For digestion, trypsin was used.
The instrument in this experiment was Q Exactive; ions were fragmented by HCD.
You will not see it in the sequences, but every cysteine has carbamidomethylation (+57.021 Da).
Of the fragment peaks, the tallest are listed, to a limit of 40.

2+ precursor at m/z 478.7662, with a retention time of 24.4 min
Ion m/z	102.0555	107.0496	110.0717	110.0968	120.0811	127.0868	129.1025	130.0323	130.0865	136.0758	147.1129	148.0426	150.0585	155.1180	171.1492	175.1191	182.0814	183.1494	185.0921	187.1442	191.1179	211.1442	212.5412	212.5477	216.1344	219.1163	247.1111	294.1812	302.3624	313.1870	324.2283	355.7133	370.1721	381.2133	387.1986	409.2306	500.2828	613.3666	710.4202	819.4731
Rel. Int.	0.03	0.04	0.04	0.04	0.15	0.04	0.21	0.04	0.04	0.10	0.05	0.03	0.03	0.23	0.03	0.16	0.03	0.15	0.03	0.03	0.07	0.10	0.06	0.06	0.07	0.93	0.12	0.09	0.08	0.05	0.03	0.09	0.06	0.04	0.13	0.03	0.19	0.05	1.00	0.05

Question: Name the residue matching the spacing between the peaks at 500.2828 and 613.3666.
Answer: The residue matching the gap of 113.0838 is leucine or isoleucine (L/I), residue mass 113.0841.

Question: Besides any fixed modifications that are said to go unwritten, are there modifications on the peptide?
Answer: Yes - oxidation on M1.

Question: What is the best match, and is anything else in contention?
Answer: M[Oxidation]VPILPDR, very strong

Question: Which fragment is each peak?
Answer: y1 at 175.1191, internal PI-CO at 183.1494, internal PI at 211.1442, a2 at 219.1163, b2 at 247.1111, internal PIL at 324.2283, y6^2+ at 355.7133, y3-NH3 at 370.1721, y3 at 387.1986, y4 at 500.2828, y5 at 613.3666, y6 at 710.4202